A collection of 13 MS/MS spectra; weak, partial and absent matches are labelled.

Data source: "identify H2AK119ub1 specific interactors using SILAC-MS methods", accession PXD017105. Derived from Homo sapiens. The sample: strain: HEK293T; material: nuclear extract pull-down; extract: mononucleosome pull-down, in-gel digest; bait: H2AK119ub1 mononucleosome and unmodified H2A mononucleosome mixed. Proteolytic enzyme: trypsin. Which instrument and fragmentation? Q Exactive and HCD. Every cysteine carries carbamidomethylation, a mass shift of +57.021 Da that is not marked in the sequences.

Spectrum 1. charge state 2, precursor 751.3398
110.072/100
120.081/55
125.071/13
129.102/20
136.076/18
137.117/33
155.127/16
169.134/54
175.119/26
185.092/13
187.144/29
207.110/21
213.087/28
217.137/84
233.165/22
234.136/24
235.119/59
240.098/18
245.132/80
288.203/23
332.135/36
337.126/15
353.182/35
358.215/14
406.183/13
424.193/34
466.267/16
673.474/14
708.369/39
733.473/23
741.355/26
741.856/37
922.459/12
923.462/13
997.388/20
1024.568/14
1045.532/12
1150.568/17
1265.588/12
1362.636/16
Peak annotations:
110.07	imm H
120.08	imm F
217.14	a2
245.13	b2
358.22	b3
406.18	y4-H2O
424.19	y4
997.39	y9
Top hit: IMLFTNEDNPHGN [fair]
Neutral mass: 1500.665 Da

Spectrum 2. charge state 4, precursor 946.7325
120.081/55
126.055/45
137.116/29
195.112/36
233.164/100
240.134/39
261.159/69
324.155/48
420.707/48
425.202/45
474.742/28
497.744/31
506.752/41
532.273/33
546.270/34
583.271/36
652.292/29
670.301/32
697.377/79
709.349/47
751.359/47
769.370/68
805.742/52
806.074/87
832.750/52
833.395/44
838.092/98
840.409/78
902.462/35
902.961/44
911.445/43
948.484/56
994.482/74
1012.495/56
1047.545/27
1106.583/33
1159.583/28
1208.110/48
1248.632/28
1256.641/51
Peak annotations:
120.08	imm F
137.12	y1-H2O
233.16	a2
240.13	internal APA
261.16	b2
324.16	internal PPE
425.20	internal PPET
583.27	internal PPETSA
697.38	y6
805.74	y25³⁺
806.07	y25³⁺ isotope
838.09	y26³⁺
902.46	y18²⁺
902.96	y18²⁺ isotope
1106.58	y10
1159.58	y24²⁺
1208.11	y25²⁺
1256.64	y26²⁺
Top hit: IFPPETSASVAATPPPSTASAPAAVNSSASADK[+8.0142]PLSNMK[+8.0142] [tentative]
Neutral mass: 3782.901 Da

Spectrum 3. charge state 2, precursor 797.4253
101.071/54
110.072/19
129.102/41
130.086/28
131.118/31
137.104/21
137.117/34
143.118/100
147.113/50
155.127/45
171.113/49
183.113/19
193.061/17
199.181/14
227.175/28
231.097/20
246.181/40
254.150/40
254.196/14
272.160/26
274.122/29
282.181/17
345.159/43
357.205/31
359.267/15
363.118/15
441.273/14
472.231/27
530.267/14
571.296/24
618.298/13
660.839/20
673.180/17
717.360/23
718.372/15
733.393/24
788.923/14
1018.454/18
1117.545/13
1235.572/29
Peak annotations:
101.07	imm Q
129.10	y1-H2O
130.09	y1-NH3
143.12	a2
147.11	y1
171.11	b2
246.18	y2
254.15	b3-H2O
272.16	b3
359.27	y3
618.30	b11²⁺
Top hit: GITEQQKEGLEIVK with a sodium ion in place of a proton (+21.982 Da) (unlocalised) [tentative]
Neutral mass: 1592.836 Da

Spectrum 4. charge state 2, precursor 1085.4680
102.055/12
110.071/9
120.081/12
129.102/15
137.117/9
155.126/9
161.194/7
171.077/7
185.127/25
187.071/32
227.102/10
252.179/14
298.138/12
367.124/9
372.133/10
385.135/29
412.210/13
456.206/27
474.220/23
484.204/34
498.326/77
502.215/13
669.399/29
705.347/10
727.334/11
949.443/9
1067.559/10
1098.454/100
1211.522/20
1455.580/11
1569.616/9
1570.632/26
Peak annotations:
102.06	a1
137.12	y1-H2O
155.13	y1
252.18	y2
372.13	internal PNC
385.14	b4-H2O
412.21	y3
474.22	a5
484.20	b5-H2O
502.22	b5
727.33	y5
1098.45	y8
1211.52	y9
Top hit: ESEGVVNDELPNCWECPK[+8.0142] [good]
Mods: a heavy SILAC label on K18
Neutral mass: 2168.921 Da
Stretches of unproven order: E1-V5, V6-E9, P11-C13, W14-E15

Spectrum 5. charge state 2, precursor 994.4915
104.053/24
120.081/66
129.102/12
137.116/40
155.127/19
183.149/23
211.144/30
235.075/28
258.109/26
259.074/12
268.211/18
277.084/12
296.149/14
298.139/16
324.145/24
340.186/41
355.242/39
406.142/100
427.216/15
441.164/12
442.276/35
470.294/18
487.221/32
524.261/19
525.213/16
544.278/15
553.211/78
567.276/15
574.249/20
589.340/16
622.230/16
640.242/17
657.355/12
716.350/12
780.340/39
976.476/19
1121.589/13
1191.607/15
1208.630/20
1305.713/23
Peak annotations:
104.05	imm M
120.08	imm F
258.11	b2
298.14	internal PEA
340.19	internal PLE
427.22	internal SPLE
441.16	y4
487.22	internal PLEM[+15.9949]
544.28	internal PEAFV
574.25	internal PLEM[+15.9949]S
657.36	internal PEAFVL
780.34	y7
1121.59	b10
1191.61	b11-NH3
1208.63	b11
1305.71	b12
Top hit: QEAK[+8.0142]PEAFVLSPLEM[+15.9949]SST [tentative]
Neutral mass: 1986.968 Da

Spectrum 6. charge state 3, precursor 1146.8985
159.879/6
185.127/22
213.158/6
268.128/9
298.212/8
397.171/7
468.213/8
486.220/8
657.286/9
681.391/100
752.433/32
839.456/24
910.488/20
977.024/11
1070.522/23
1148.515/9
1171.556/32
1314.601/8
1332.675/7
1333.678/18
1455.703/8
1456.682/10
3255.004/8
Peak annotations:
185.13	y1
213.16	b2
298.21	y2
486.22	internal PSTEA
681.39	y6
752.43	y7
839.46	y8
910.49	y9
1070.52	y10
1171.56	y11
1314.60	b13
1455.70	y15
Top hit: VLSSCPQAGEATLLAPSTEAGGGLTCASAPQGTLR[+10.0083] [good]
Mods: a heavy SILAC label on R35
Neutral mass: 3437.674 Da
Stretches of unproven order: V1-L2, S3-L13, L14-A20, G21-L24, P30-T33

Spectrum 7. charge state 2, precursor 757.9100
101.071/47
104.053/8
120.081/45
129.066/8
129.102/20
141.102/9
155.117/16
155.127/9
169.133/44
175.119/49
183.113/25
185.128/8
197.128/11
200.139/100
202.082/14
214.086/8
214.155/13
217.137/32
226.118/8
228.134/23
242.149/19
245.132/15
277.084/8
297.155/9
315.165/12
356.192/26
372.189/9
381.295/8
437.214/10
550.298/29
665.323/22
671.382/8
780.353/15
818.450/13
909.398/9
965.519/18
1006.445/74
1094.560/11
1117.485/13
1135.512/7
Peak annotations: none
Top hit: unidentified
Neutral mass: 1513.805 Da

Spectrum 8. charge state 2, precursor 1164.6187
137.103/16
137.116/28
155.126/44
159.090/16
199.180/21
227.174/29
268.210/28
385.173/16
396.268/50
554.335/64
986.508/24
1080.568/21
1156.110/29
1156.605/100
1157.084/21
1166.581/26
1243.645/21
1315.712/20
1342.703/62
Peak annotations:
137.12	y1-H2O
155.13	y1
199.18	a2
227.17	b2
268.21	y2
396.27	y4
554.34	y6
986.51	y10
1156.11	p-NH3²⁺
1243.65	b11
1342.70	b12
Top hit: ILAAETDR[+10.0083]LSYVGNNFGTGALK[+8.0142] [good]
Mods: a heavy SILAC label on R8 and a heavy SILAC label on K22
Neutral mass: 2327.223 Da
Stretches of unproven order: A3-Y11, G13-F16, G17-T18, G19-A20

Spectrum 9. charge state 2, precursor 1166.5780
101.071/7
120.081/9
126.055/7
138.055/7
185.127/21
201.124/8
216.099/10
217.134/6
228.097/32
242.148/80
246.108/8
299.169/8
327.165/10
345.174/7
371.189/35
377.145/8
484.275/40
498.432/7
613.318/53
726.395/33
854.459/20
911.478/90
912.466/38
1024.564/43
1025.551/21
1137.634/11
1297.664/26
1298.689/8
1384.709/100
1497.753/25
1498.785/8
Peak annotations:
101.07	imm Q
185.13	y1
201.12	internal TV
216.10	internal NT
228.10	b3-H2O
242.15	y2
246.11	b3
299.17	internal LGQ
327.17	b4-H2O
345.17	b4
371.19	y3
377.15	internal TM[+15.9949]Q
484.28	y4
613.32	y5
726.40	y6
854.46	y7
911.48	y8
1024.56	y9
1137.63	y10
1297.66	y11
1384.71	y12
Top hit: GSTVNTM[+15.9949]QISCLLGQIELEGR[+10.0083] [firm]
Mods: oxidation on M7 and a heavy SILAC label on R21
Neutral mass: 2331.141 Da
Stretches of unproven order: G1-T3, N5-I9

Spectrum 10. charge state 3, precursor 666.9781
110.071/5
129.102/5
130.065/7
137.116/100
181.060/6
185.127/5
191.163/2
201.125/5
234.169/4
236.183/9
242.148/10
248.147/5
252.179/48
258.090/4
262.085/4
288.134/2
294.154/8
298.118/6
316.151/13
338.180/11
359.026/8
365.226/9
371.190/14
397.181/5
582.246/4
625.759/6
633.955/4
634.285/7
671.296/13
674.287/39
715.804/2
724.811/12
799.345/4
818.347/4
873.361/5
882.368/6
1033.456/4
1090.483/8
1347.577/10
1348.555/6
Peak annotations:
110.07	imm H
185.13	y1
236.18	b2
242.15	y2
365.23	b3
371.19	y3
625.76	y11²⁺
633.96	y16³⁺
634.29	y16³⁺ isotope
671.30	y6
674.29	y12²⁺
715.80	y13-H2O²⁺
724.81	y13²⁺
799.35	y7
873.36	y15-H2O²⁺
882.37	y15²⁺
1033.46	y9
1090.48	y10
1347.58	y12
Top hit: VK[+8.0142]EWTPCGPHQGQDEGR[+10.0083] [firm]
Mods: a heavy SILAC label on K2 and a heavy SILAC label on R17
Neutral mass: 1997.912 Da
Stretches of unproven order: P9-H10, G12-D14

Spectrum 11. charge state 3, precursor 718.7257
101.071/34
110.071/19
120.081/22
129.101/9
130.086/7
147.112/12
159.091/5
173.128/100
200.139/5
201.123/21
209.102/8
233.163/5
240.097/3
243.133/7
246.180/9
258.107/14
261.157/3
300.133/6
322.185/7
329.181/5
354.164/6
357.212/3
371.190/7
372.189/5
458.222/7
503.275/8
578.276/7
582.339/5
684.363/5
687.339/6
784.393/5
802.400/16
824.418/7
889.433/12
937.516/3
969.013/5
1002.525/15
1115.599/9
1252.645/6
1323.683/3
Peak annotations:
101.07	imm Q
110.07	imm H
120.08	imm F
129.10	y1-H2O
130.09	y1-NH3
147.11	y1
159.09	imm W
173.13	a2
201.12	b2
209.10	internal AH
233.16	internal LF-CO
240.10	internal QE-H2O
243.13	y5-H2O²⁺
246.18	y2
258.11	internal QE
261.16	internal LF
300.13	internal PW[+15.9949]
322.19	internal LAH
329.18	b3
357.21	y3-H2O
371.19	internal LQE
458.22	b4
503.28	y5
687.34	y6-H2O
784.39	y7-H2O
802.40	y7
889.43	y8
969.01	y17-NH3²⁺
1002.53	y9
1115.60	y10
1252.65	y11
1323.68	y12
Top hit: SLQELFLAHILSPW[+15.9949]GAEVK [fair]
Neutral mass: 2153.155 Da

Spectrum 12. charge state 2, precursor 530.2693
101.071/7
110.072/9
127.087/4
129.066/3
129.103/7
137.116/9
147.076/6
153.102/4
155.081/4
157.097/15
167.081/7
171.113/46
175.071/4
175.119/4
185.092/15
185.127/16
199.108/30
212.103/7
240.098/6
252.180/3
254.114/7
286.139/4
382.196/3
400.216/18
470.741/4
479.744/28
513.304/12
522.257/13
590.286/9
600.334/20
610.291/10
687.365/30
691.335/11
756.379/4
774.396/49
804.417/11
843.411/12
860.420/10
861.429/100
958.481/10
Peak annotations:
101.07	imm Q
147.08	internal SS-CO
157.10	internal PS-CO
167.08	internal PS-H2O
171.11	a2
175.07	internal SS
185.09	internal PS
185.13	y1
199.11	b2
286.14	b3
400.22	y3
470.74	y9-H2O²⁺
479.74	y9²⁺
513.30	y4
600.33	y5
687.37	y6
756.38	y7-H2O
774.40	y7
843.41	y8-H2O
861.43	y8
958.48	y9
Top hit: TPSSSSLSQR[+10.0083] [firm]
Mods: a heavy SILAC label on R10
Neutral mass: 1058.524 Da
Stretches of unproven order: S8-Q9

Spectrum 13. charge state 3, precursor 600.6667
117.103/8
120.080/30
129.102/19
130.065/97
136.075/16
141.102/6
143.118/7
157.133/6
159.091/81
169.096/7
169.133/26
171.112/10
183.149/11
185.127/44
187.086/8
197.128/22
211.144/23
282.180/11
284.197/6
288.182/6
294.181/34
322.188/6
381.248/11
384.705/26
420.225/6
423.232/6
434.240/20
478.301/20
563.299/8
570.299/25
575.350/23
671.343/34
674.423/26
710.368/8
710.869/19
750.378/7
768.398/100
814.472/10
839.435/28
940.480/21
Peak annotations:
120.08	imm F
141.10	internal AP-CO
159.09	imm W
169.10	internal AP
169.13	a2
183.15	internal PL-CO
185.13	y1
197.13	b2
211.14	internal PL
282.18	internal PLA
294.18	internal PPV
322.19	y2
381.25	b4
384.71	y6²⁺
420.23	y7²⁺
423.23	y3
478.30	b5
570.30	y4
575.35	b6
671.34	y5
674.42	b7
710.37	y12²⁺
750.38	y6-H2O
768.40	y6
839.44	y7
940.48	y8
Top hit: VPLAPPVWTAPTFTHR[+10.0083] [firm]
Mods: a heavy SILAC label on R16
Neutral mass: 1798.978 Da
Stretches of unproven order: V1-P2, L3-A4